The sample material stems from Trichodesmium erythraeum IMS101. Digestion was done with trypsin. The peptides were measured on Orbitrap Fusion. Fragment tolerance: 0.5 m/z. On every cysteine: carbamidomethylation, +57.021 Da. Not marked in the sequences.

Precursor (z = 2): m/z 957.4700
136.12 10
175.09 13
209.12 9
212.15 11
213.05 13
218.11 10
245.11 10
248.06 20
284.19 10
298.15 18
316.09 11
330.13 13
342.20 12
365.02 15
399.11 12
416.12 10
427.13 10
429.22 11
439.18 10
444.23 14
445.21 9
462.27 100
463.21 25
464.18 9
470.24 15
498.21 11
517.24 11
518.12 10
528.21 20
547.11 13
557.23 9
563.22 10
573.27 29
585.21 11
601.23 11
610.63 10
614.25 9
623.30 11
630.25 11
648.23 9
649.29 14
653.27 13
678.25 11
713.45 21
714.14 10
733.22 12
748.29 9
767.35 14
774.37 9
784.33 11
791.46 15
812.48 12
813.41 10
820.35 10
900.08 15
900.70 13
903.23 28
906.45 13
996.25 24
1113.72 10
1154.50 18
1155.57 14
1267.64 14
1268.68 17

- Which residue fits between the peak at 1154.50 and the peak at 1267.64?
  Measured gap 113.14 versus residue mass 113.08: a match to leucine or isoleucine (L/I).

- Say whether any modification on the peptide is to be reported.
  No, none.

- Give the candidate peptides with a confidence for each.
  SCGQTLLTFDSLEPFAK
Confidence: 0.99

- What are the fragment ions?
  218.11: y2
462.27: y4
791.46: y7
906.45: y8
1154.50: y10
1267.64: y11
248.06: b2
444.23: y4-H2O
573.27: y5-H2O
774.37: y7-NH3
416.12: b4-NH3
517.24: b5-NH3
630.25: b6-NH3
463.21: y4 13C
1155.57: y10 13C

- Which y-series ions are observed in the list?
  y2, y4, y7, y8, y10 and y11.

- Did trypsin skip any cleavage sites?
  No site was missed.

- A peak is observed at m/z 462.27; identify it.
  For m/z 462.27, the assignment is y4: the last 4 residues (PFAK), charge 1+.